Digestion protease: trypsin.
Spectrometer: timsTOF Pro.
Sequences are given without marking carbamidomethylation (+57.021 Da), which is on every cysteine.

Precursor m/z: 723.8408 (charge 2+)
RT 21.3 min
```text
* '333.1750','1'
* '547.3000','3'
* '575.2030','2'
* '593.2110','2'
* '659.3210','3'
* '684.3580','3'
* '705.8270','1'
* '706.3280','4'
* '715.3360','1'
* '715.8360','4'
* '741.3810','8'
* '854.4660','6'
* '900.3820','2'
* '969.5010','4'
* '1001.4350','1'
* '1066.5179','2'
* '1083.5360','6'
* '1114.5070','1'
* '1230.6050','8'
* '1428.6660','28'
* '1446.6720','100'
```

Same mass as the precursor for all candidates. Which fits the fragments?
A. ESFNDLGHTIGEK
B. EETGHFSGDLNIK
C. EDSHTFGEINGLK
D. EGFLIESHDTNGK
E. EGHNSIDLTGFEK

Answer A: ESFNDLGHTIGEK.

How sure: 0.99
Fragment ions: 333.1750 = y3, 547.3000 = y5, 684.3580 = y6, 741.3810 = y7, 854.4660 = y8, 969.5010 = y9, 1083.5360 = y10, 1230.6050 = y11, 659.3210 = y12++, 593.2110 = b5, 900.3820 = b8, 1001.4350 = b9, 1114.5070 = b10, 1066.5179 = y10-NH3, 575.2030 = b5-H2O, 715.3360 = p-NH3++, 1446.6720 = p